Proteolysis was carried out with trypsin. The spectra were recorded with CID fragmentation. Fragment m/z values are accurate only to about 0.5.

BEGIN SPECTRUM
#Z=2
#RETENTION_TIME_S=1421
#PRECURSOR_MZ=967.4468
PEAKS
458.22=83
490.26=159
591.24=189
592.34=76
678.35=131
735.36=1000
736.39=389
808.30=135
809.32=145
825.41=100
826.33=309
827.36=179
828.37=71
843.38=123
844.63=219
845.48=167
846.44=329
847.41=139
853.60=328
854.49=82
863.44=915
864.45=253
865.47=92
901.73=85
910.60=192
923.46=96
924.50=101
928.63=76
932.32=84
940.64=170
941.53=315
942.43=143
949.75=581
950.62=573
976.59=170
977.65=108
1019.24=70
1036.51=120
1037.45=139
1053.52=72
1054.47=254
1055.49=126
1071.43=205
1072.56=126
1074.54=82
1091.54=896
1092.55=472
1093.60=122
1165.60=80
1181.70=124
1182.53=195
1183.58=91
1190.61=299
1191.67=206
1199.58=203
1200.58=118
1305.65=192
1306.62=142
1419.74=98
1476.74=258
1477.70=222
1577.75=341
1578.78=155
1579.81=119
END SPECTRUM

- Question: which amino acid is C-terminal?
  Lysine, K.

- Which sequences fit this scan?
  {"NNQTGNDVDIQGSTSQQK": "99%"}

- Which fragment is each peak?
  b(4) 458.22, y(4) 490.26, y(5) 591.24, y(5) iso1 592.34, y(6) 678.35, y(7) 735.36, y(7) iso1 736.39, b(8)-18 825.41, b(8)-17 826.33, b(8)-17 iso1 827.36, b(8) 843.38, y(8)-17 846.44, y(8)-17 iso1 847.41, y(16)^2 853.60, y(8) 863.44, y(8) iso1 864.45, y(17)^2 910.60, y(9) 976.59, y(9) iso1 977.65, b(10)-18 1053.52, b(10)-17 1054.47, b(10)-17 iso1 1055.49, b(10) 1071.43, b(10) iso1 1072.56, y(10)-17 1074.54, y(10) 1091.54, y(10) iso1 1092.55, b(11)-17 1182.53, b(11)-17 iso1 1183.58, y(11) 1190.61, y(11) iso1 1191.67, b(11) 1199.58, b(11) iso1 1200.58, y(12) 1305.65, y(12) iso1 1306.62, y(13) 1419.74, y(14) 1476.74, y(14) iso1 1477.70, y(15) 1577.75, y(15) iso1 1578.78

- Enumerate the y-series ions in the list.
  y4, y5, y6, y7, y8, y9, y10, y11, y12, y13, y14, y15, y16 and y17.

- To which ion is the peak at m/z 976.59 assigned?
  The peak at m/z 976.59 belongs to y(9), i.e. the last 9 residues (IQGSTSQQK), charge 1+.

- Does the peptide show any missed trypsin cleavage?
  Zero.

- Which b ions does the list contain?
  b4, b8, b10 and b11.